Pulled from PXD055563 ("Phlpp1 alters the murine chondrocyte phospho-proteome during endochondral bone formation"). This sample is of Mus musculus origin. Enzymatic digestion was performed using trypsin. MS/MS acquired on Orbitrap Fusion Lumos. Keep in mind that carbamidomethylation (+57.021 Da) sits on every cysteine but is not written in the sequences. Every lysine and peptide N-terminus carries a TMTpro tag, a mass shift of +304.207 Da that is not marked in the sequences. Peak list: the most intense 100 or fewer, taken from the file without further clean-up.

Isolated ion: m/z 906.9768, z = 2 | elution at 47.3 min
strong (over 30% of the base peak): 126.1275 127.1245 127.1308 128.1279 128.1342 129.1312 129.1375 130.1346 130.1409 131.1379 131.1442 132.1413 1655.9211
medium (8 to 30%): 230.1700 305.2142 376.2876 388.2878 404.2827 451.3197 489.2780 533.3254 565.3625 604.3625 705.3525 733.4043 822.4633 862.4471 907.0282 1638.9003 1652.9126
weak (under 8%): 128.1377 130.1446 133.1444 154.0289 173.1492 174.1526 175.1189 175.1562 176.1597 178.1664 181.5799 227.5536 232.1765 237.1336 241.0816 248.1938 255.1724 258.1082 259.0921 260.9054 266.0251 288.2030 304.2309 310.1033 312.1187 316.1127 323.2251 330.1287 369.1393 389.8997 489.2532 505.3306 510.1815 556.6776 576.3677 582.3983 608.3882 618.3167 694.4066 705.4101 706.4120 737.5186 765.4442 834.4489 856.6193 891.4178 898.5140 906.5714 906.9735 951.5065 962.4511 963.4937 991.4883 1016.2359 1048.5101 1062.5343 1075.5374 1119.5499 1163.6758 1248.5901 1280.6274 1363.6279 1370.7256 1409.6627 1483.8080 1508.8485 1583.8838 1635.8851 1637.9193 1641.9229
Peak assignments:
451.3197 → y1+
565.3625 → y2+
694.4066 → y3+
765.4442 → y4+
822.4633 → y5+
951.5065 → y6+
1280.6274 → y9+
1409.6627 → y10+
404.2827 → b1+
533.3254 → b2+
604.3625 → b3+
733.4043 → b4+
862.4471 → b5+
991.4883 → b6+
1048.5101 → b7+
1119.5499 → b8+
1248.5901 → b9+
1062.5343 → y7-H2O+
376.2876 → a1+
505.3306 → a2+
576.3677 → a3+
705.4101 → a4+
834.4489 → a5+
963.4937 → a6+
906.9735 → precursor++
258.1082 → int EGA
312.1187 → int EAE-H2O
316.1127 → int EEG
330.1287 → int EAE
305.2142 → intact tag
126.1275 → tag reporter
127.1245 → tag reporter
127.1308 → tag reporter
128.1279 → tag reporter
128.1342 → tag reporter
128.1377 → tag reporter
129.1312 → tag reporter
129.1375 → tag reporter
130.1346 → tag reporter
130.1409 → tag reporter
130.1446 → tag reporter
131.1379 → tag reporter
131.1442 → tag reporter
132.1413 → tag reporter
133.1444 → tag reporter
Best candidate: VEAEEEGAENK 99%
PTMs: only the fixed ones
Formula: C64[13C]14H127N15[15N]4O29
Monoisotopic mass: 1811.9398 Da
Share of listed intensity explained: 79%
Organism: Mus musculus
Stretches of unproven order: none